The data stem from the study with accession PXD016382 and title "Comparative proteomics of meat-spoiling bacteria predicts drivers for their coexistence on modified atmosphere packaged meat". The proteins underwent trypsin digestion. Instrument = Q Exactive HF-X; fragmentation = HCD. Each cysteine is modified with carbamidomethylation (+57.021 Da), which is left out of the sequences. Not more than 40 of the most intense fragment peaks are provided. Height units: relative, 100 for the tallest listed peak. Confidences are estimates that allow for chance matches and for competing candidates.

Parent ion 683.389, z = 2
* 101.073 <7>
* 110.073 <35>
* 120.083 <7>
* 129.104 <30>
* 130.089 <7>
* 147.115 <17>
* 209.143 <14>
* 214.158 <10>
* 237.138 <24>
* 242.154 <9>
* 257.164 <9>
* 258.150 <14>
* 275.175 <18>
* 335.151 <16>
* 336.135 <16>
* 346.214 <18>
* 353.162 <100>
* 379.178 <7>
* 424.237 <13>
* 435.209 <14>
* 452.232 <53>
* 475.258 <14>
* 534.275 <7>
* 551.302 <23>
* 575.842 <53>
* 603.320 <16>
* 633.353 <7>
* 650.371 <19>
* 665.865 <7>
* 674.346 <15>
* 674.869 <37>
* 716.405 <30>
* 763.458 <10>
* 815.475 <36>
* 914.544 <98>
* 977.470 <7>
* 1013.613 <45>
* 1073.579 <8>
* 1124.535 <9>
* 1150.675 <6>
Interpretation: TNHVVVIQEAQK
P(correct): 99%
Calculated mass: 1364.7412 Da
Explained intensity: 93%
Cleavages seen: 10 of 11
Protein match: Alpha-ketoacid dehydrogenase subunit beta (pdhB, A0A1D2LSI4)
Location: 254-265
Stretches of unproven order: T1-N2
Peak annotations: 101.073 is immonium Q | 110.073 is immonium H | 129.104 is y1-H2O | 130.089 is y1-NH3 | 147.115 is y1 | 209.143 is internal HV-CO | 214.158 is internal IQ-CO | 237.138 is internal HV | 242.154 is internal IQ | 257.164 is y2-H2O | 258.150 is y2-NH3 | 275.175 is y2 | 335.151 is b3-H2O | 336.135 is b3-NH3 | 346.214 is y3 | 353.162 is b3 | 424.237 is a4 | 435.209 is b4-NH3 | 452.232 is b4 | 475.258 is y4 | 534.275 is b5-NH3 | 551.302 is b5 | 575.842 is y10++ | 603.320 is y5 | 650.371 is b6 | 674.869 is prec-NH3++ | 716.405 is y6 | 763.458 is b7 | 815.475 is y7 | 914.544 is y8 | 1013.613 is y9 | 1150.675 is y10